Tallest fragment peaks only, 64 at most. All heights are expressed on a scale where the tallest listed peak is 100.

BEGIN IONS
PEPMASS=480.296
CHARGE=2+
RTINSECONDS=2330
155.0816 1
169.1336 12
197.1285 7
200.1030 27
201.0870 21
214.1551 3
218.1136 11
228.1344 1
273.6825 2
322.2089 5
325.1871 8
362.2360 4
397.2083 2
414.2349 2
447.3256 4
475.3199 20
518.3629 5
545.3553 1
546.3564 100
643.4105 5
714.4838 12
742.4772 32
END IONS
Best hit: (tmtpro)-GLAPVQA, probability 98%
Mods: a TMTpro tag on the N-terminus
Elemental formula: C37[13C]7H75N9[15N]2O12
Theoretical neutral mass: 958.5772 Da
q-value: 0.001
Observed mass: 958.577 Da
Fragment assignments: 169.1336: internal PV-CO, 197.1285: internal PV, 200.1030: y_2-H2O, 201.0870: y_2-NH3, 218.1136: y_2, 228.1344: internal VQ, 325.1871: internal PVQ, 362.2360: b_1, 397.2083: y_4-NH3, 414.2349: y_4, 447.3256: a_2, 475.3199: b_2, 518.3629: a_3, 546.3564: b_3, 643.4105: b_4, 714.4838: a_5, 742.4772: b_5

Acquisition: Material from Mus musculus was analysed. Experimental condition: extract: streptavidin-enriched biotinylated proteins; fraction: fraction 4. Digested with trypsin. The fragmentation method was HCD.